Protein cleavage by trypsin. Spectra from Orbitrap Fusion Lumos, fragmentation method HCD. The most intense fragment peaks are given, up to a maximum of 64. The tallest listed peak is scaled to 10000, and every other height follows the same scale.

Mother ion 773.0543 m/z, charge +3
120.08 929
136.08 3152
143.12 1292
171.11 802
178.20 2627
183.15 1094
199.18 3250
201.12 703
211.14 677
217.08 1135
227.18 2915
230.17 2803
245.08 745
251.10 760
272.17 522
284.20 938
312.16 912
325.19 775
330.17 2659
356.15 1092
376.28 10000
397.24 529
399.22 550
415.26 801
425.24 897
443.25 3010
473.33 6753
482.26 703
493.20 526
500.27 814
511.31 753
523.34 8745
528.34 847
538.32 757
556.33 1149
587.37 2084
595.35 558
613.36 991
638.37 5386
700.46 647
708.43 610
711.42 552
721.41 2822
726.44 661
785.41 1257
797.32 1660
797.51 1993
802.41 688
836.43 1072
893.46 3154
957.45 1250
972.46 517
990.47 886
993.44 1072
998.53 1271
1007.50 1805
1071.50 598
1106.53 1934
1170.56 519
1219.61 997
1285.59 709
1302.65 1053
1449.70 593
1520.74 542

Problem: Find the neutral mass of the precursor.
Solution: First m/z − 1.00728, then × 3: 2316.141 Da.

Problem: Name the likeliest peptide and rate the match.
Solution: LLTDILGIEDYNGDM(ox)DFK(tmt)
P(correct): 95%

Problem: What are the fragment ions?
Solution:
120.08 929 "imm. F"
136.08 3152 "imm. Y"
143.12 1292 "int LG-CO"
171.11 802 "int LG"
178.20 2627 "none"
183.15 1094 "none"
199.18 3250 "a(2)+"
201.12 703 "none"
211.14 677 "none"
217.08 1135 "int TD"
227.18 2915 "b(2)+"
230.17 2803 "cleaved tag"
245.08 745 "int ED"
251.10 760 "none"
272.17 522 "none"
284.20 938 "int ILG"
312.16 912 "int LTD-H2O"
325.19 775 "none"
330.17 2659 "int LTD"
356.15 1092 "none"
376.28 10000 "y(1)+"
397.24 529 "none"
399.22 550 "int DILG"
415.26 801 "a(4)+"
425.24 897 "b(4)-H2O+"
443.25 3010 "b(4)+"
473.33 6753 "none"
482.26 703 "none"
493.20 526 "none"
500.27 814 "none"
511.31 753 "none"
523.34 8745 "y(2)+"
528.34 847 "a(5)+"
538.32 757 "b(5)-H2O+"
556.33 1149 "b(5)+"
587.37 2084 "none"
595.35 558 "none"
613.36 991 "none"
638.37 5386 "y(3)+"
700.46 647 "none"
708.43 610 "b(7)-H2O+"
711.42 552 "none"
721.41 2822 "y(4)-CH4SO+"
726.44 661 "b(7)+"
785.41 1257 "y(4)+"
797.32 1660 "none"
797.51 1993 "none"
802.41 688 "none"
836.43 1072 "y(5)-CH4SO+"
893.46 3154 "y(6)-CH4SO+"
957.45 1250 "y(6)+"
972.46 517 "none"
990.47 886 "none"
993.44 1072 "none"
998.53 1271 "none"
1007.50 1805 "y(7)-CH4SO+"
1071.50 598 "y(7)+"
1106.53 1934 "none"
1170.56 519 "y(8)-CH4SO+"
1219.61 997 "none"
1285.59 709 "y(9)-CH4SO+"
1302.65 1053 "none"
1449.70 593 "none"
1520.74 542 "none"

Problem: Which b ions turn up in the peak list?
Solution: b2, b4, b5 and b7.

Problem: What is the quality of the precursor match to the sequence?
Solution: Theoretical m/z = 773.0539, thus error = +0.5 ppm.

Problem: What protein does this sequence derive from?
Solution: Polyribonucleotide nucleotidyltransferase 1, mitochondrial (Pnpt1, Q8K1R3), residues 529 to 546.

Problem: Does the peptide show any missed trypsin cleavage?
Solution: None were missed.